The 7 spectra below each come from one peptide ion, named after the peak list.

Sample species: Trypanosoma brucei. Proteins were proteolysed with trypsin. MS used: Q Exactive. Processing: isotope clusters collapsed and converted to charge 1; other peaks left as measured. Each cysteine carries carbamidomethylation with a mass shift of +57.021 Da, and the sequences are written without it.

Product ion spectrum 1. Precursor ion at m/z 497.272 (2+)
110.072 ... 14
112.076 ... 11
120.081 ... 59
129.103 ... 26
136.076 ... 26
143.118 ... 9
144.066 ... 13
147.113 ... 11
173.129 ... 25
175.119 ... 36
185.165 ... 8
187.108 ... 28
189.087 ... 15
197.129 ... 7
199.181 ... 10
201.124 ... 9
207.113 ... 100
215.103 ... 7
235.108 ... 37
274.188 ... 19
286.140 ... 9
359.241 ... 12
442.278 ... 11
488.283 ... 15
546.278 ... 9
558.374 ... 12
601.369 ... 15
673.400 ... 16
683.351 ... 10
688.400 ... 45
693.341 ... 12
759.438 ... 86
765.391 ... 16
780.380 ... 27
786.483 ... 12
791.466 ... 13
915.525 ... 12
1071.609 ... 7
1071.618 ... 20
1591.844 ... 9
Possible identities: {"SFASLEALR": "high, 99%"}
Mods: none | Molecular formula: C44H72N12O14 | Calculated mass: 992.5291 Da | Explained intensity: 52% | Backbone bonds with an ion: 6 of 8 | Taxon: Trypanosoma brucei | Neutral mass: 992.529 Da
Matched peaks:
y(1): 175.119
y(3): 359.241
y(4): 488.283
y(5): 601.369
y(6): 688.400
y(7): 759.438
b(2): 235.108
a(2): 207.113
SL-CO internal: 173.129
SL internal: 201.124
imm F: 120.081

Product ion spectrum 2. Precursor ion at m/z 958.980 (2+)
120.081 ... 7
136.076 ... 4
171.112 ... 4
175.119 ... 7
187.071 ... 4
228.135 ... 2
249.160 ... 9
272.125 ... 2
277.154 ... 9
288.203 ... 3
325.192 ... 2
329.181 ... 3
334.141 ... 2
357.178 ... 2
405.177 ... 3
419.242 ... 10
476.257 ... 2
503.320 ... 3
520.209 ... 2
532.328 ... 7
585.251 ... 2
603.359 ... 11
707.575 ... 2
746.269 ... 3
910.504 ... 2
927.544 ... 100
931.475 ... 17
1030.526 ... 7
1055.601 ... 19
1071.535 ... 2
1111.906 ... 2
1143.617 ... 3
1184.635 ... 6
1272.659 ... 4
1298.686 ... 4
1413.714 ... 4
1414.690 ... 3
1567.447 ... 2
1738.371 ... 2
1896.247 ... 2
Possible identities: {"VAGEFDNEQPNLALMIR": "high, 99%"}
Mods: none | Molecular formula: C83H133N23O27S | Calculated mass: 1915.9462 Da | Explained intensity: 70% | Backbone bonds with an ion: 13 of 16 | Taxon: Trypanosoma brucei | Neutral mass: 1915.945 Da
Matched peaks:
y(1): 175.119
y(2): 288.203
y(3): 419.242
y(4): 532.328
y(5): 603.359
y(8): 927.544
y(9): 1055.601
y(10): 1184.635
y(11): 1298.686
y(12): 1413.714
b(2): 171.112
b(3): 228.135
b(4): 357.178
a(4): 329.181
GE internal: 187.071
GEF internal: 334.141
AGEF internal: 405.177
imm F: 120.081

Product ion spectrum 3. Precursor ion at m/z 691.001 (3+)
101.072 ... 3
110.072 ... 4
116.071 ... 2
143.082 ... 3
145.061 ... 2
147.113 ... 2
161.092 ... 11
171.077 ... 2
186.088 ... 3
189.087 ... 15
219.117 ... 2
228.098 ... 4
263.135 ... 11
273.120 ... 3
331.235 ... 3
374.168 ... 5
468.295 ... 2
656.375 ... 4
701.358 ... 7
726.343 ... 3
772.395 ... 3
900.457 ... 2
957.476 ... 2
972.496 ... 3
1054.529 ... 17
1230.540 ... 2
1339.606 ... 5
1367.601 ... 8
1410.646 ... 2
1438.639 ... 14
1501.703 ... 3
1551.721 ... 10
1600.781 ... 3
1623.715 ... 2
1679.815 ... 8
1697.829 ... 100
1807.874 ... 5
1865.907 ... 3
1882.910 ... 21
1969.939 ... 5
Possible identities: {"TSGQPVEREDGCVTSHALK": "high, 99%"}
Mods: only the fixed ones | Molecular formula: C84H139N27O32S | Calculated mass: 2069.9800 Da | Explained intensity: 70% | Backbone bonds with an ion: 10 of 18 | Taxon: Trypanosoma brucei | Neutral mass: 2069.981 Da
Matched peaks:
y(1): 147.113
y(3): 331.235
y(4): 468.295
y(6): 656.375
y(9): 972.496
y(13): 1501.703
y(14): 1600.781
y(15): 1697.829
y(17): 1882.910
y(18): 1969.939
b(2): 189.087
b(4): 374.168
y(15)-H2O: 1679.815
y(16)-H2O: 1807.874
b(2)-H2O: 171.077
b(3)-H2O: 228.098
a(2): 161.092
SG internal: 145.061
GQ internal: 186.088
SGQ internal: 273.120
PVERED internal: 726.343
imm Q: 101.072
imm H: 110.072

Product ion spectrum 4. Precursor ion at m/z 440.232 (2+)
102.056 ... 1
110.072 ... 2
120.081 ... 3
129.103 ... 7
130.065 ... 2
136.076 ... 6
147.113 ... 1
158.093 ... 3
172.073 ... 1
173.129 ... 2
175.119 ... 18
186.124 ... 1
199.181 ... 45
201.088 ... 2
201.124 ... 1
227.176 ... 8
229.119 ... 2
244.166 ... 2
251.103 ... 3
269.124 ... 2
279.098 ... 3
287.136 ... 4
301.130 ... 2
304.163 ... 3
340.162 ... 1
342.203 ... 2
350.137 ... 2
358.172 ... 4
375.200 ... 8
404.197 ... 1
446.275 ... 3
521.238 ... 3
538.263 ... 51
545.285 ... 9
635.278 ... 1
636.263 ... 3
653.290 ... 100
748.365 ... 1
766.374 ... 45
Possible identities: {"ILDYAER": "high, 99%"}
Mods: none | Molecular formula: C39H62N10O13 | Calculated mass: 878.4498 Da | Explained intensity: 89% | Backbone bonds with an ion: 6 of 6 | Taxon: Trypanosoma brucei | Neutral mass: 878.449 Da
Matched peaks:
y(1): 175.119
y(2): 304.163
y(3): 375.200
y(4): 538.263
y(5): 653.290
y(6): 766.374
b(2): 227.176
b(3): 342.203
y(1)-NH3: 158.093
y(2)-NH3: 287.136
y(3)-NH3: 358.172
y(4)-NH3: 521.238
y(5)-H2O: 635.278
y(5)-NH3: 636.263
y(6)-H2O: 748.365
a(2): 199.181
AE internal: 201.088
LD-CO internal: 201.124
LD internal: 229.119
DY-CO internal: 251.103
DY internal: 279.098
DYA internal: 350.137
imm E: 102.056
imm Y: 136.076

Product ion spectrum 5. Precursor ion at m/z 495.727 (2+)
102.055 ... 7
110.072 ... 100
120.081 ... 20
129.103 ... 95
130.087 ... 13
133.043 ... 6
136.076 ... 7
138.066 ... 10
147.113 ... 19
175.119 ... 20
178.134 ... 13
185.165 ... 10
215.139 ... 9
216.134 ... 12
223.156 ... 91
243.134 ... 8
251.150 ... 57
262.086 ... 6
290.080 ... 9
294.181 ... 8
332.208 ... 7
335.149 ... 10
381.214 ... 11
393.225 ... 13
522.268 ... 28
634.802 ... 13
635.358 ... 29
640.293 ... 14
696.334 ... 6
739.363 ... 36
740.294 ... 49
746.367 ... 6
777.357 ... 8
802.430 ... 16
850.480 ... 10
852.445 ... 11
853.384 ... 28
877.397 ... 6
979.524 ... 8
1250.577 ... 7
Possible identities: {"HLFEECR": "fairly high, 95%"}
Mods: only the fixed ones | Molecular formula: C42H63N13O13S | Calculated mass: 989.4389 Da | Explained intensity: 48% | Backbone bonds with an ion: 4 of 6 | Taxon: Trypanosoma brucei | Neutral mass: 989.439 Da
Matched peaks:
y(1): 175.119
y(2): 335.149
y(5): 740.294
y(6): 853.384
b(2): 251.150
a(2): 223.156
EC-CO internal: 262.086
EC internal: 290.080
imm E: 102.055
imm H: 110.072
imm F: 120.081
imm C(cam): 133.043

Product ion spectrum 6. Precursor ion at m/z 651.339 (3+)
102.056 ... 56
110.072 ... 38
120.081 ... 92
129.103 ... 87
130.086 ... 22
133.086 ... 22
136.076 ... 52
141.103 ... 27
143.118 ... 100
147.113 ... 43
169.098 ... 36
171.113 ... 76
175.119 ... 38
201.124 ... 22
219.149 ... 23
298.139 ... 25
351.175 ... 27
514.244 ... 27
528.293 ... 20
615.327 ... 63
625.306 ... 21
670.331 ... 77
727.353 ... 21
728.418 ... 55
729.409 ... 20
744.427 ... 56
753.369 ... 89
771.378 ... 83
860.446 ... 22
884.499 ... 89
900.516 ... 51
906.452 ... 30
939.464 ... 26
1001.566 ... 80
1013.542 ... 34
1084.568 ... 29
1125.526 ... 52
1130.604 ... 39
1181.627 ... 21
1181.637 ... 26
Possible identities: {"AAAHYGVTPAEGVLSHMLK": "high, 99%"}
Mods: none | Molecular formula: C87H138N24O25S | Calculated mass: 1950.9986 Da | Explained intensity: 61% | Backbone bonds with an ion: 12 of 18 | Taxon: Trypanosoma brucei | Neutral mass: 1950.995 Da
Matched peaks:
y(1): 147.113
y(4): 528.293
y(5): 615.327
y(6): 728.418
y(8): 884.499
y(9): 1013.542
y(10): 1084.568
y(11): 1181.637
b(4): 351.175
b(5): 514.244
b(7): 670.331
b(8): 771.378
b(10): 939.464
b(12): 1125.526
y(1)-H2O: 129.103
y(1)-NH3: 130.086
b(8)-H2O: 753.369
PA-CO internal: 141.103
PA internal: 169.098
VT internal: 201.124
PAE internal: 298.139
imm E: 102.056
imm H: 110.072
imm Y: 136.076

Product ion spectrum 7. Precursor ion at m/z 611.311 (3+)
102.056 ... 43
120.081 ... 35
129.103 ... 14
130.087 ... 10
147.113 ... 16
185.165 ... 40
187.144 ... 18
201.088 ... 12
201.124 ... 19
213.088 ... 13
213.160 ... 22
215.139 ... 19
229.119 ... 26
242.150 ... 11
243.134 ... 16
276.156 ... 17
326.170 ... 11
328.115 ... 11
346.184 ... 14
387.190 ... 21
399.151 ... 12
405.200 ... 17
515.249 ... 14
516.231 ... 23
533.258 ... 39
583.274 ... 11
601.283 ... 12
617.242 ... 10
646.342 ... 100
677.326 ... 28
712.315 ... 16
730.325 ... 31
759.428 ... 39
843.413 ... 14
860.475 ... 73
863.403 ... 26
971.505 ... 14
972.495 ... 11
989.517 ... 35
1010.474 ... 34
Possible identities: {"LDETAAELETLLQEEK": "high, 99%"}
Mods: none | Molecular formula: C78H130N18O32 | Calculated mass: 1830.9099 Da | Explained intensity: 73% | Backbone bonds with an ion: 11 of 15 | Taxon: Trypanosoma brucei | Neutral mass: 1830.911 Da
Matched peaks:
y(1): 147.113
y(2): 276.156
y(3): 405.200
y(4): 533.258
y(5): 646.342
y(6): 759.428
y(7): 860.475
y(8): 989.517
b(2): 229.119
b(6): 601.283
b(7): 730.325
b(8): 843.413
y(1)-H2O: 129.103
y(1)-NH3: 130.087
y(3)-H2O: 387.190
y(4)-H2O: 515.249
y(4)-NH3: 516.231
y(8)-H2O: 971.505
y(8)-NH3: 972.495
b(6)-H2O: 583.274
b(7)-H2O: 712.315
a(2): 201.124
TL-CO internal: 187.144
AE internal: 201.088
TL internal: 215.139
LQ internal: 242.150
EL internal: 243.134
imm E: 102.056